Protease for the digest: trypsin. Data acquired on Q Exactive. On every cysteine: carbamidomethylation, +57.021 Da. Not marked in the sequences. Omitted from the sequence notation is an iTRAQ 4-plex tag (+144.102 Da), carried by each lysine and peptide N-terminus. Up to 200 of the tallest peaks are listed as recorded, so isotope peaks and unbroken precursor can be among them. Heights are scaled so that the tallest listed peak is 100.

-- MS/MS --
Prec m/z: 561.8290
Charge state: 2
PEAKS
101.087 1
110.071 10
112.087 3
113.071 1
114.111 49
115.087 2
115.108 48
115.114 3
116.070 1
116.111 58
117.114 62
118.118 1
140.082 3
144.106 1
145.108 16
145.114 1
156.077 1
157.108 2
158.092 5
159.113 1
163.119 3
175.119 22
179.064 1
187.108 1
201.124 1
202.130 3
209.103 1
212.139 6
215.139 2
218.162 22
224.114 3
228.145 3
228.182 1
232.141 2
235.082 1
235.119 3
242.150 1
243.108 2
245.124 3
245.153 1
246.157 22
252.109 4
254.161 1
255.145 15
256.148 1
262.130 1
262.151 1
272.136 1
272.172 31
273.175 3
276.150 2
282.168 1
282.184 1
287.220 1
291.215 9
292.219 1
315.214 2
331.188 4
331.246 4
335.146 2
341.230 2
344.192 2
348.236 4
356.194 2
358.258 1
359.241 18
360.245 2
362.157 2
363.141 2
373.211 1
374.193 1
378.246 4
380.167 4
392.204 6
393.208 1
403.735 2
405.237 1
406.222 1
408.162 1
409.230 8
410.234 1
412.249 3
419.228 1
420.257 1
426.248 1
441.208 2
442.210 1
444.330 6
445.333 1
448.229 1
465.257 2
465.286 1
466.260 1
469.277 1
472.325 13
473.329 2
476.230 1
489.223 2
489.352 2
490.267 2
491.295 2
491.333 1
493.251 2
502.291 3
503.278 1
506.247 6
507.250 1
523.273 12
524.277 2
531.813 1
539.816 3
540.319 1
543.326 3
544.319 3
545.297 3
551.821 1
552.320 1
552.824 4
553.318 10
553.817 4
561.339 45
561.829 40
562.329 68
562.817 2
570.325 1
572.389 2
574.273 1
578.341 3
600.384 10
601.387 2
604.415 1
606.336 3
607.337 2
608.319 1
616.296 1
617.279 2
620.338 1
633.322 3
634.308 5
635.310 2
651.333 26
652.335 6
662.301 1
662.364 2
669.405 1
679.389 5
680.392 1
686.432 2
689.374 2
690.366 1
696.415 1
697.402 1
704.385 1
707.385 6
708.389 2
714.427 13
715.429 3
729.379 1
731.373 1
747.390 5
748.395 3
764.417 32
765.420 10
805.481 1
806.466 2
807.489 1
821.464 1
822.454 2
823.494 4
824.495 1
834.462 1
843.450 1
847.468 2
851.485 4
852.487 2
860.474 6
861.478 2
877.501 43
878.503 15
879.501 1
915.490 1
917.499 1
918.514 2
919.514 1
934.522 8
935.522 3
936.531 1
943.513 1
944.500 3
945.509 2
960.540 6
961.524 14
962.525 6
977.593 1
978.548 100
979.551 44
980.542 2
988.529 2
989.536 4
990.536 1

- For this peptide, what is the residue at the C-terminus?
  R = arginine.

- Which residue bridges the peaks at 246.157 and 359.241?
  Observed 113.084, residue mass 113.084, matched to leucine or isoleucine (L/I).

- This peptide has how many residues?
  Residues: 8.

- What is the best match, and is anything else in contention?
  TLLQNHPR - 0.99

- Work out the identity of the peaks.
  117.114 is reporter, 116.111 is reporter, 114.111 is reporter, 115.108 is reporter, 877.501 is y7, 561.829 is p++, 764.417 is y6, 272.172 is y2, 651.333 is y5, 246.157 is b1, 175.119 is y1, 218.162 is a1, 359.241 is b2, 145.108 is cleaved tag, 255.145 is y2-NH3, 878.503 is y7 isotope, 714.427 is b5, 472.325 is b3, 523.273 is y4, 600.384 is b4, 553.318 is p-NH3++, 765.420 is y6 isotope, 110.071 is immonium H, 409.230 is y3, 652.335 is y5 isotope, 444.330 is a3, 506.247 is y4-NH3, 860.474 is y7-NH3, 392.204 is y3-NH3, 158.092 is y1-NH3, 634.308 is y5-NH3, 747.390 is y6-NH3, 851.485 is b6, 252.109 is internal NH, 552.824 is p-H2O++, 331.246 is a2, 823.494 is a6, 553.817 is p-NH3++ isotope, 380.167 is internal QNH, 224.114 is internal NH-CO, 715.429 is b5 isotope, 273.175 is y2 isotope, 748.395 is y6-NH3 isotope, 235.119 is internal HP, 115.114 is reporter, 112.087 is immonium R-NH3, 861.478 is y7-NH3 isotope, 686.432 is a5, 493.251 is internal LQNH, 473.329 is b3 isotope, 341.230 is b2-H2O, 524.277 is y4 isotope, 601.387 is b4 isotope, 360.245 is b2 isotope, 356.194 is internal LQN, 157.108 is y1-H2O, 852.487 is b6 isotope, 572.389 is a4, 243.108 is internal QN, 635.310 is y5-NH3 isotope, 242.150 is internal LQ, 118.118 is reporter isotope, 254.161 is y2-H2O, 256.148 is y2-NH3 isotope, 410.234 is y3 isotope, 697.402 is b5-NH3, 696.415 is b5-H2O, 824.495 is a6 isotope, 426.248 is b6++, 507.250 is y4-NH3 isotope, 879.501 is y7 2nd isotope, 445.333 is a3 isotope, 469.277 is internal LLQN, 834.462 is b6-NH3, 393.208 is y3-NH3 isotope

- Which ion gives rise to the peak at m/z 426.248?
  The signal at m/z 426.248 is annotated b6++: the first 6 residues (TLLQNH), charge 2+.